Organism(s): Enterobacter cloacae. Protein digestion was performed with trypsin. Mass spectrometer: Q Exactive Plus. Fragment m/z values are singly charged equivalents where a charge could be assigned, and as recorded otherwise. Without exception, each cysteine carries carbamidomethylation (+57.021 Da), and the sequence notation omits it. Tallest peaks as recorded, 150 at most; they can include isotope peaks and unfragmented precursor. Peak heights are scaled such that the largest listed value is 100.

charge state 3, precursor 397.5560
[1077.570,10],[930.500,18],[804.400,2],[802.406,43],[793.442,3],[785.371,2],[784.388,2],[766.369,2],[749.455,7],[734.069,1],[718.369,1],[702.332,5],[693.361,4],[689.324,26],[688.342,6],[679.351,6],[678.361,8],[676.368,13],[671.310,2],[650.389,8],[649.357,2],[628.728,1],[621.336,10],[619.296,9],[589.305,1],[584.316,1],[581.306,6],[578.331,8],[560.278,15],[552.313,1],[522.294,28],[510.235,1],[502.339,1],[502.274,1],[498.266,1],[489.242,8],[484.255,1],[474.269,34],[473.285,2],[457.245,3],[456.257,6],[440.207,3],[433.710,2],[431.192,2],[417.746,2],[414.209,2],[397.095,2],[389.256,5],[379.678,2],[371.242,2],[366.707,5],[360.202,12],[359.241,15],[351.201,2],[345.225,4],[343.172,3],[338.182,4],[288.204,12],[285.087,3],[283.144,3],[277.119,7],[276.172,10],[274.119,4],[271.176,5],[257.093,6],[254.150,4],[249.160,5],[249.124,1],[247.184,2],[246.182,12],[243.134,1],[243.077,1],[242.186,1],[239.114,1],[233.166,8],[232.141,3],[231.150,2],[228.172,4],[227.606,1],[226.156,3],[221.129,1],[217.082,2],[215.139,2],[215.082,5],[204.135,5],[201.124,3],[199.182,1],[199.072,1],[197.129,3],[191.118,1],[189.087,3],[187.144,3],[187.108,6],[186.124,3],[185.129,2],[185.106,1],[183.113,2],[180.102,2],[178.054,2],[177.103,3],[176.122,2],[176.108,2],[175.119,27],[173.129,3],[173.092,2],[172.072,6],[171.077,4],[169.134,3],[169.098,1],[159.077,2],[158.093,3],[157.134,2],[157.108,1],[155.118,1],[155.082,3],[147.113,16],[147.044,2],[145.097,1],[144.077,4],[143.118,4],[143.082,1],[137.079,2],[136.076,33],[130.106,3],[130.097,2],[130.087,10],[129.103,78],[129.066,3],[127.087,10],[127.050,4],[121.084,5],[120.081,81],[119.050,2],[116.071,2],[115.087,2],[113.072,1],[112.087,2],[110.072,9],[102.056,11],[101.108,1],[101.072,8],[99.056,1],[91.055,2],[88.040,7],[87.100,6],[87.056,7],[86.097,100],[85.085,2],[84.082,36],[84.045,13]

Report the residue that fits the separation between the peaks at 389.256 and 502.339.
That is a gap of 113.083, so it matches leucine or isoleucine (L/I) (residue mass 113.084).

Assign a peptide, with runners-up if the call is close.
IFKLEAEQGR, almost certain, 99%

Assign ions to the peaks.
86.097: immonium L/I
120.081: immonium F
802.406: y7
84.082: immonium K-NH3
175.119: y1
689.324: y6
930.500: y8
560.278: y5
84.045: immonium E-H2O
360.202: y3
102.056: immonium E
1077.570: y9
233.166: a2
489.242: y4
101.072: immonium Q
87.100: immonium L/I iso1
389.256: b3
121.084: immonium F iso1
457.245: y8-NH3 2+
158.093: y1-NH3
343.172: y3-NH3
232.141: y2
186.124: b3-H2O 2+
112.087: immonium R-NH3
671.310: y6-H2O
85.085: immonium K-NH3 iso1
371.242: b3-H2O
784.388: y7-H2O
176.122: y1 iso1
785.371: y7-NH3
101.108: immonium K
502.339: b4
157.108: y1-H2O

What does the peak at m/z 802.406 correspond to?
m/z 802.406 is due to y7, that is, the last 7 residues (LEAEQGR), charge 1+.

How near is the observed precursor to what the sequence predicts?
The computed m/z is 397.5558; the error is therefore +0.5 ppm.

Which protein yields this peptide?
Recombination-associated protein RdgC (rdgC, A0ABD0BTH9), residues 93 to 102.